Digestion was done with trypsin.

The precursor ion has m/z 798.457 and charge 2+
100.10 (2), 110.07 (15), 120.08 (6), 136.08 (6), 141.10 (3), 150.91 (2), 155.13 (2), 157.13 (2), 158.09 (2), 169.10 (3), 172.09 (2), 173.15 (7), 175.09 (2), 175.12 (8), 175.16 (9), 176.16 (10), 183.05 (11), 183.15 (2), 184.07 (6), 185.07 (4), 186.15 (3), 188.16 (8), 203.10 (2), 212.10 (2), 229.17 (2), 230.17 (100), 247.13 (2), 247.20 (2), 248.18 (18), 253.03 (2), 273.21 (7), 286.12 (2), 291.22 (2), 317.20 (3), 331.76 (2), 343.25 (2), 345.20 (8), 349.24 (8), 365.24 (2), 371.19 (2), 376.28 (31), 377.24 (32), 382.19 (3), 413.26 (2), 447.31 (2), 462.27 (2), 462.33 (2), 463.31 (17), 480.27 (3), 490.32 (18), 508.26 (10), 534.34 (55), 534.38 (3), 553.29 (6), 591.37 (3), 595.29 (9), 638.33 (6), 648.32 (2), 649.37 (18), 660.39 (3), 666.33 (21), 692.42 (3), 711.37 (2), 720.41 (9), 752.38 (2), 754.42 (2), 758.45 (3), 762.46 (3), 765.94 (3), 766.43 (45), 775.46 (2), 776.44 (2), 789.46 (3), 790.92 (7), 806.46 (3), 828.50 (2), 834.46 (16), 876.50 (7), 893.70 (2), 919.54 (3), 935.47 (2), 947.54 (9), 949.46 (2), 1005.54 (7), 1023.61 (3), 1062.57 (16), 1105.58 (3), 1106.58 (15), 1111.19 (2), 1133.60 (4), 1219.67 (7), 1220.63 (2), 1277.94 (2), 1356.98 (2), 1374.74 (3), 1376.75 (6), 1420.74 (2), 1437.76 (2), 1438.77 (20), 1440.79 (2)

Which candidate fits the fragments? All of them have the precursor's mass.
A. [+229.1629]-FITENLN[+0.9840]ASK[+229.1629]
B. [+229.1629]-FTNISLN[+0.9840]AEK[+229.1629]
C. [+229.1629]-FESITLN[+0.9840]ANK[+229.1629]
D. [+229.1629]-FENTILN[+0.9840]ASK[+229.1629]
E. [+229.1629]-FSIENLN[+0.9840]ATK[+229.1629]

It's A: [+229.1629]-FITENLN[+0.9840]ASK[+229.1629].

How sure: 99%
Matched peaks:
m/z 120.08: F immonium
m/z 230.17: intact tag
m/z 349.24: a1
m/z 376.28: y1
m/z 377.24: b1
m/z 462.33: a2
m/z 463.31: y2
m/z 490.32: b2
m/z 534.34: y3
m/z 591.37: b3
m/z 649.37: y4
m/z 692.42: a4
m/z 720.41: b4
m/z 762.46: y5
m/z 789.46: p-H2O++
m/z 806.46: a5
m/z 834.46: b5
m/z 876.50: y6
m/z 919.54: a6
m/z 947.54: b6
m/z 1005.54: y7
m/z 1062.57: b7
m/z 1106.58: y8
m/z 1133.60: b8
m/z 1219.67: y9
m/z 1220.63: b9